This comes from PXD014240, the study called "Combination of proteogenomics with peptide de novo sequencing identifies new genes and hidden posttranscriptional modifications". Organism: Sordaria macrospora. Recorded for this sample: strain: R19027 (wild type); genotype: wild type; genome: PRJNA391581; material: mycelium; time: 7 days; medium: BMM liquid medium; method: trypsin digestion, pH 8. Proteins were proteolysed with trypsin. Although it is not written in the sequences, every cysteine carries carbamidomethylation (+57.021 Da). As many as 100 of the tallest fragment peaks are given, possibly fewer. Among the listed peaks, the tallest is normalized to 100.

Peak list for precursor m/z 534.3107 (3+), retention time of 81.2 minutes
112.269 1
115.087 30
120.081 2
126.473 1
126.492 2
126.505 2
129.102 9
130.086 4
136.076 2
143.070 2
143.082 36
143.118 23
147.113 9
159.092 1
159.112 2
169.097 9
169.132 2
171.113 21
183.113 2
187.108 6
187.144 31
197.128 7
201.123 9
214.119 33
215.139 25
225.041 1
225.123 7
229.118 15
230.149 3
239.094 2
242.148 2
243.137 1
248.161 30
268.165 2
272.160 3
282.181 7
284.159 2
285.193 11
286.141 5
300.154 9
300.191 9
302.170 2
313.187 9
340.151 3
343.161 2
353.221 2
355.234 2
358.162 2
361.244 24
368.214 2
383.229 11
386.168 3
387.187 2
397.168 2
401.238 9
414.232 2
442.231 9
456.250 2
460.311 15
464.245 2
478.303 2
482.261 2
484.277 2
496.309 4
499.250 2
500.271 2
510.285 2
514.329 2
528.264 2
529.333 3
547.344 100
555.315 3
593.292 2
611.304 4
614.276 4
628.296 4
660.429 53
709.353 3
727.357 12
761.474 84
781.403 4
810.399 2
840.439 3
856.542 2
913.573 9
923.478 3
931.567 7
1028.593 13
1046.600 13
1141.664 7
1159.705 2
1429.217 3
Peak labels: 147.113 = y1 +K; 248.161 = y2 +T; 361.244 = y3 +L; 460.311 = y4 +V; 547.344 = y5 +S; 660.429 = y6 +I; 761.474 = y7 +T; 1046.600 = y10 +DGL; 1159.705 = y11 +L; 143.082 = b2 +AA; 214.119 = b3 +A; 313.187 = b4 +V; 442.231 = b5 +E; 555.315 = b6 +L; 727.357 = b8 +DG; 840.439 = b9 +L; 129.102 = y1-H2O; 130.086 = y1-NH3; 230.149 = y2-H2O; 529.333 = y5-H2O; 856.542 = y8-H2O; 913.573 = y9-H2O; 1028.593 = y10-H2O; 709.353 = b8-H2O; 923.478 = b10-H2O; 115.087 = a2; 285.193 = a4; 414.232 = a5; 143.118 = AV-CO internal; 159.112 = SV-CO internal; 169.097 = SV-H2O internal; 171.113 = AV internal; 183.113 = IS-H2O internal; 187.108 = SV internal; 187.144 = LT-CO internal; 197.128 = LT-H2O internal; 201.123 = IS internal; 215.139 = LT internal; 229.118 = VE internal; 242.148 = AAV internal; 272.160 = GLT internal; 282.181 = ISV-H2O internal; 284.159 = TIS-H2O internal; 286.141 = LDG internal; 300.154 = AVE internal; 300.191 = ISV internal; 302.170 = TIS internal; 340.151 = ELD-H2O internal; 358.162 = ELD internal; 387.187 = DGLT internal; 401.238 = TISV internal
Best hit: AAAVELDGLTISVLTK (99%)
Modifications: none
Formula: C71H125N17O24
Calculated mass: 1599.9083 Da
Matched intensity: 87%
Backbone bonds with an ion: 13 of 15
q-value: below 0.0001
Source protein: Alanine--tRNA ligase (ALA1, A0A8S8ZG11)
Protein's organism: Sordaria macrospora
Stretches of unproven order: D7-G8